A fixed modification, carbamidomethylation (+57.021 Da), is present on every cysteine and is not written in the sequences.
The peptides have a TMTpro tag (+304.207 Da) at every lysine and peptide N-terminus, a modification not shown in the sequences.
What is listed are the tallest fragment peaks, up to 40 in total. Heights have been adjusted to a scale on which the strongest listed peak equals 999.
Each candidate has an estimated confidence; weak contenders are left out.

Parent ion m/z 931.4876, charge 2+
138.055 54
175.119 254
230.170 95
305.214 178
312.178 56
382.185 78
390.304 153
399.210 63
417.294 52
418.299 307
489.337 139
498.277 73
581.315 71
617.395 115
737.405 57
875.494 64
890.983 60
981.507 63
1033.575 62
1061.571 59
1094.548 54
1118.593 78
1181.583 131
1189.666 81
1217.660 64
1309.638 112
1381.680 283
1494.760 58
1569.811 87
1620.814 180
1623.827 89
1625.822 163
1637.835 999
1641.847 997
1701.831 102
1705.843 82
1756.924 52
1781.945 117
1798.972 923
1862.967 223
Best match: LAQSNGWGVM(+15.99)VSHR
Match confidence: 0.99
Elemental formula: C74[13C]7H129N23[15N]2O23S
Theoretical neutral mass: 1860.9589 Da
Precursor error: +0.9 ppm
Explained intensity: 32%
Bond coverage: 11 of 13
Protein match: Beta-enolase (ENO3, P13929)
Species: Homo sapiens
Fragment annotation: 175.119 (y1) | 305.214 (intact tag) | 312.178 (y2) | 382.185 (y3-NH3) | 390.304 (a1) | 399.210 (y3) | 418.299 (b1) | 489.337 (b2) | 498.277 (y4) | 581.315 (y5-CH4SO) | 617.395 (b3) | 737.405 (y7-CH4SO) | 875.494 (b6) | 1033.575 (a7) | 1061.571 (b7) | 1094.548 (y10-CH4SO) | 1118.593 (b8) | 1181.583 (y11-CH4SO) | 1189.666 (a9) | 1217.660 (b9) | 1309.638 (y12-CH4SO)

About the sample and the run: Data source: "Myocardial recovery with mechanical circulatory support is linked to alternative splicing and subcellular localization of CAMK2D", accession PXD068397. The origin of the sample is Homo sapiens. The enzyme used for digestion was trypsin. Acquisition was done on Q Exactive HF-X. Multiply charged fragments may be listed at their singly charged m/z, since the data were charge-deconvoluted.